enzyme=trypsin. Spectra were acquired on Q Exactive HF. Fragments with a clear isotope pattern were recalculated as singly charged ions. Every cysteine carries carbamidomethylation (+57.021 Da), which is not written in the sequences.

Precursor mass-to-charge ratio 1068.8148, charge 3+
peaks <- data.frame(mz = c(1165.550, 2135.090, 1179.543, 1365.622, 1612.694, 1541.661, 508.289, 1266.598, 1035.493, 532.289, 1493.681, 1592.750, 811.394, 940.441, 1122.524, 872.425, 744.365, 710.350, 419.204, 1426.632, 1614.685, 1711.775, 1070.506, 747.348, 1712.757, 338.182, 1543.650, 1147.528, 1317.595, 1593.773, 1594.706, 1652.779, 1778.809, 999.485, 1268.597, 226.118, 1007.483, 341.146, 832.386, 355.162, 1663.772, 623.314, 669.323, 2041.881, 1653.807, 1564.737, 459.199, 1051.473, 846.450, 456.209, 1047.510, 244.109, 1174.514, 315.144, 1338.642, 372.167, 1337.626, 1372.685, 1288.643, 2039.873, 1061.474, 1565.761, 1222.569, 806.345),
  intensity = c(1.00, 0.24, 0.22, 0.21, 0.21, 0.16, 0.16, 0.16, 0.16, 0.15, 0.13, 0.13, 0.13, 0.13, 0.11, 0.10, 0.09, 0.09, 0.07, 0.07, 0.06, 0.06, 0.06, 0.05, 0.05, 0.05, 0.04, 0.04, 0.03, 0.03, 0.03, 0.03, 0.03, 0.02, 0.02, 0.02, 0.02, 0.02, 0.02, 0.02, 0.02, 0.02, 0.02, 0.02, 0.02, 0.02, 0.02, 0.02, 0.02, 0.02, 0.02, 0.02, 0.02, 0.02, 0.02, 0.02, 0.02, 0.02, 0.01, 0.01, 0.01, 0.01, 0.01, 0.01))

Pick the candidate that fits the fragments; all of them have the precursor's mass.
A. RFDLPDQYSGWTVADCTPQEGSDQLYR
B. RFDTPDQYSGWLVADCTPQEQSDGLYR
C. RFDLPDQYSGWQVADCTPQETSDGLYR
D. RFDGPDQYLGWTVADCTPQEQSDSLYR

Answer: C (RFDLPDQYSGWQVADCTPQETSDGLYR). Counting the matched b and y ions gives 10 for A, 6 for B, 27 for C and 3 for D.

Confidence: 99%
Fragment matches: 338.182 = y2 | 508.289 = y4 | 623.314 = y5 | 710.350 = y6 | 811.394 = y7 | 940.441 = y8 | 1165.550 = y10 | 1266.598 = y11 | 1426.632 = y12 | 1541.661 = y13 | 1612.694 = y14 | 1711.775 = y15 | 419.204 = b3 | 532.289 = b4 | 744.365 = b6 | 872.425 = b7 | 1035.493 = b8 | 1122.524 = b9 | 1179.543 = b10 | 1365.622 = b11 | 1493.681 = b12 | 747.348 = b12++ | 1592.750 = b13 | 1663.772 = b14 | 832.386 = b14++ | 1778.809 = b15 | 2039.873 = b17 | 1051.473 = y9-NH3 | 1147.528 = y10-H2O | 1337.626 = a11 | 226.118 = int PQ | 244.109 = int GW | 315.144 = int WQ | 341.146 = int PDQ | 355.162 = int PQE | 372.167 = int GWQ | 456.209 = int TPQE | 459.199 = int SGWQ